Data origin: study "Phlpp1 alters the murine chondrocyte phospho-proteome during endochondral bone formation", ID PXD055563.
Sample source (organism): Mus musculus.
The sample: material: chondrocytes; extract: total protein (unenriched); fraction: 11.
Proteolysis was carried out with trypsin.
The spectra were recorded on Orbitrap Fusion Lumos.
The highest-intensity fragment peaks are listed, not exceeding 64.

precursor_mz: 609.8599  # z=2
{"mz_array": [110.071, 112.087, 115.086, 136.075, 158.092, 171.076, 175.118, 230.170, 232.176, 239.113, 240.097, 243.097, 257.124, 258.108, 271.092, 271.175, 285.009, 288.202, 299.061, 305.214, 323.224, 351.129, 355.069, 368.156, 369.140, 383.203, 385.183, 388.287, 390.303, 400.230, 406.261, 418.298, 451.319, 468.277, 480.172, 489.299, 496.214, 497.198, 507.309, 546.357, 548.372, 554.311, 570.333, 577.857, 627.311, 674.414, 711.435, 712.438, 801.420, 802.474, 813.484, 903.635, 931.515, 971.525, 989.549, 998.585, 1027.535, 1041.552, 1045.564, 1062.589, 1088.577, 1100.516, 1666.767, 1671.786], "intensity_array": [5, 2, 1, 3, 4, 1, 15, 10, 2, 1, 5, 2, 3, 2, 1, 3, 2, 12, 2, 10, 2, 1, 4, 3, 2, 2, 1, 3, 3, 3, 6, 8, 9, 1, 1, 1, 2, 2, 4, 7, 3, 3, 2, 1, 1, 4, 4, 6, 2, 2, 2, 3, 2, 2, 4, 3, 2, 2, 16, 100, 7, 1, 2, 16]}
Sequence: (tmtpro)-LQQQELR
Estimated confidence: high, 99%
Mods: a TMTpro tag on the N-terminus; Matched intensity: 22%; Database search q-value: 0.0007; Taxon: Mus musculus; Observed mass: 1217.705 Da; Residues the ladder does not order: none
Interpreted peaks:
112.087 → immonium R-NH3
158.092 → y1-NH3
175.118 → y1
271.175 → y2-NH3
288.202 → y2
305.214 → intact tag
390.303 → a1
418.298 → b1
546.357 → b2
674.414 → b3
801.420 → y6
802.474 → b4
931.515 → b5